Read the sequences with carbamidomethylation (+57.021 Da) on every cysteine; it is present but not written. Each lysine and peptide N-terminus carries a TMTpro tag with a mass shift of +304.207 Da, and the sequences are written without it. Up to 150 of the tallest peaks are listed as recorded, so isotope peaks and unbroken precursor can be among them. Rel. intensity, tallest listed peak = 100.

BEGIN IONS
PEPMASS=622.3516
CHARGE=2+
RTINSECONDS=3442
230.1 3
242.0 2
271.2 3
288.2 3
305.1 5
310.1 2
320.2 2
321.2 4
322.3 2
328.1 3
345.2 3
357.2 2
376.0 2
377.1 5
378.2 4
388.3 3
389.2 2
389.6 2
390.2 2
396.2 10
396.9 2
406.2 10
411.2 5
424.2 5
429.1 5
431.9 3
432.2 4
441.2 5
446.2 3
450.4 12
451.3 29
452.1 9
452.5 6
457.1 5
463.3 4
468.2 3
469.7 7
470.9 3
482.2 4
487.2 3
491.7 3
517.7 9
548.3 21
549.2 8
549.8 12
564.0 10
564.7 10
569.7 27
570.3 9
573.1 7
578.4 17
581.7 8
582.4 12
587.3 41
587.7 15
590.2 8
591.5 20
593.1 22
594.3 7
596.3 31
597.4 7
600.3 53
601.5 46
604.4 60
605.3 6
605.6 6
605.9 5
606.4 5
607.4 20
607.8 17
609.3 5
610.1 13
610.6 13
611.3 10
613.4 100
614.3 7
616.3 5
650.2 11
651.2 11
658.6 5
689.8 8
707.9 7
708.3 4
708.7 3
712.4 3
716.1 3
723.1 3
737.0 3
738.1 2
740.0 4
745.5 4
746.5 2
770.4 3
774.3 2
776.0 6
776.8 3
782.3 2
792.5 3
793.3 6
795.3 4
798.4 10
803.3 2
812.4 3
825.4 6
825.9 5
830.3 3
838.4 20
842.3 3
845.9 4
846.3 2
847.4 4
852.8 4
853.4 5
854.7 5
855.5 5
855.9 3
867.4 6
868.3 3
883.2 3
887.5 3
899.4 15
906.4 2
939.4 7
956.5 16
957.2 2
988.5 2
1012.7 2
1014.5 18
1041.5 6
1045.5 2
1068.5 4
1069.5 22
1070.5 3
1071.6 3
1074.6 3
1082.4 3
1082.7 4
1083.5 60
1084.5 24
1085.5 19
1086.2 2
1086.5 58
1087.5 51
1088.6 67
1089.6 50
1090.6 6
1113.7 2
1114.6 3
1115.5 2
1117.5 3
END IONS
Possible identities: {"TGTSFTGLR": 0.90}
Elemental formula: C48[13C]7H91N13[15N]2O17; Theoretical neutral mass: 1242.6893 Da; Precursor error: -0.5 ppm; Bond coverage: 7 of 8; Observed mass: 1242.689 Da
What each peak is: 288.2 (y2), 345.2 (y3), 406.2 (b1), 463.3 (b2), 593.1 (y5), 613.4 (precursor-H2O²⁺), 798.4 (b5), 838.4 (y8), 899.4 (b6), 956.5 (b7), 1069.5 (b8), 1070.5 (b8 isotope)

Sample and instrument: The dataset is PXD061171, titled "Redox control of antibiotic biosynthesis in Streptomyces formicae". The sample was prepared from Streptomyces formicae. Conditions of this sample: material: whole-cell biomass; medium: SFM agar; time: 5 days growth. Proteolytic enzyme: trypsin. Tandem mass spectra were obtained on Orbitrap Eclipse by means of CID fragmentation. Fragment masses are of low resolution, good to about 0.5 m/z.